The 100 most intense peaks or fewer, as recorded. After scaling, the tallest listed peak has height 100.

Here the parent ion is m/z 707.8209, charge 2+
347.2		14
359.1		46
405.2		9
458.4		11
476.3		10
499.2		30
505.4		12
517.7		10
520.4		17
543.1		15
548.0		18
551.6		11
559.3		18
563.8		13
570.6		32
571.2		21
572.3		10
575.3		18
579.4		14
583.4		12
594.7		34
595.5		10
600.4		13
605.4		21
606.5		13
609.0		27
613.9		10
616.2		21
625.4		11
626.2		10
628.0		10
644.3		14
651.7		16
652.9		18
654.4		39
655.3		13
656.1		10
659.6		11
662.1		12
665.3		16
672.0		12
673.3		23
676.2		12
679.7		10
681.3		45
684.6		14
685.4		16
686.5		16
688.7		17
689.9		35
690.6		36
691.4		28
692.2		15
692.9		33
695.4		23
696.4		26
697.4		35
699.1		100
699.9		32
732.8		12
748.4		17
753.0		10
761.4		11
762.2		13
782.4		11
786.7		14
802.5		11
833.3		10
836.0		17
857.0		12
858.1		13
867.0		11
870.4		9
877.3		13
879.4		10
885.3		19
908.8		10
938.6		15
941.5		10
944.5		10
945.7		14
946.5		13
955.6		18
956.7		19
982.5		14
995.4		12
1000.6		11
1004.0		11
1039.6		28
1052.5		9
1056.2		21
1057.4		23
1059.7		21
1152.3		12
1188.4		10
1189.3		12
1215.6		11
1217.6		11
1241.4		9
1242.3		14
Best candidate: TVASDTDSFQSEK
Match confidence: 0.90
Modified residues: none
Molecular formula: C58H91N15O26
Calculated monoisotopic mass: 1413.6260 Da
Precursor mass error: +0.9 ppm
From protein: B-block binding subunit of TFIIIC domain-containing protein (KP509_14G017100, A0A8T2T9S4)
Location: 956-968
Species: Ceratopteris richardii
Observed mass: 1413.627 Da
Order not fixed by the main ion series: T1-S4, T6-K13
Annotated peaks: 941.5 y8; 1056.2 y9; 359.1 b4; 699.1 p-H2O++

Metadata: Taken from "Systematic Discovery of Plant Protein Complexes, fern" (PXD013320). Origin (species): Ceratopteris richardii. Conditions of this sample: run type: fraction series; material: frond extract; extract: native extract, size exclusion chromatography. Protein digestion was performed with trypsin. For these measurements the instrument was Orbitrap Fusion. The fragment scans are low resolution (about ±0.5 m/z).